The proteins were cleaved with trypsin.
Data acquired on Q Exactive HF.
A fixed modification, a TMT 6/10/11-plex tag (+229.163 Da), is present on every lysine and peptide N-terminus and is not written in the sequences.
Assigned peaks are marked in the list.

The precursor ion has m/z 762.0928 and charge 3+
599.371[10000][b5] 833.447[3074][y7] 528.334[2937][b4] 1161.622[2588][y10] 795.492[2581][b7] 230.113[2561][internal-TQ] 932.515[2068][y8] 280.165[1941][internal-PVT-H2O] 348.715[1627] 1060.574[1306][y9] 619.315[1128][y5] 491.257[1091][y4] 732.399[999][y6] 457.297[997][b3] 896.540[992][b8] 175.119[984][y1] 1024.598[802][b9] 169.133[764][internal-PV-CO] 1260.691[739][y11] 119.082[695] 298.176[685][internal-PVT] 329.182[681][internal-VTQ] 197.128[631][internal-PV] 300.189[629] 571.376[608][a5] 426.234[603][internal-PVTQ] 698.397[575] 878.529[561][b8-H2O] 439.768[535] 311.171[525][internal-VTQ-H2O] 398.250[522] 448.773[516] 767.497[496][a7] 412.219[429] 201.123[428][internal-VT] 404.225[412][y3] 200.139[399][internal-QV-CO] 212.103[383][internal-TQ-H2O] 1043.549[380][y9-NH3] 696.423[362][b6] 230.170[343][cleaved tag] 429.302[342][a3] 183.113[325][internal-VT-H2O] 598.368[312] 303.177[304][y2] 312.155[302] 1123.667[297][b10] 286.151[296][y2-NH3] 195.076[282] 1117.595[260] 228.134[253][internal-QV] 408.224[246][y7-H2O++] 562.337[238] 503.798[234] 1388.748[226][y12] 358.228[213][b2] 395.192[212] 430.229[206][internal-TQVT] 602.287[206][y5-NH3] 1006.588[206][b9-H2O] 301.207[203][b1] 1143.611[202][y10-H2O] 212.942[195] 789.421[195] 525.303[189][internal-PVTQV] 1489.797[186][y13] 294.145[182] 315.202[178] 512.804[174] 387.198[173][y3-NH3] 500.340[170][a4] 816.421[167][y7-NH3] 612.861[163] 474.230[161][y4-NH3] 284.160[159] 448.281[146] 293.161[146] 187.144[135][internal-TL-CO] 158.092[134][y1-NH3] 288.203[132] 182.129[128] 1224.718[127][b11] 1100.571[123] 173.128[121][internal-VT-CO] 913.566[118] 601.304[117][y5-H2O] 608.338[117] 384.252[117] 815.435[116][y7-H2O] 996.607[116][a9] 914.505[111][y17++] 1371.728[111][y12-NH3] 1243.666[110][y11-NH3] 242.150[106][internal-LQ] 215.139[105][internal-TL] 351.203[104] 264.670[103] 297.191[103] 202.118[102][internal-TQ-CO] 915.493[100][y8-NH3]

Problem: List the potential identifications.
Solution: AGVAAPVTQVTQVTLQSTQR
Confidence in the match: 99%

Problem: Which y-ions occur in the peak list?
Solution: y1, y2, y3, y4, y5, y6, y7, y8, y9, y10, y11, y12, y13 and y17.

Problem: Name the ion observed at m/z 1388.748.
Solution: m/z 1388.748 represents y12, namely the last 12 residues (QVTQVTLQSTQR), charge 1+.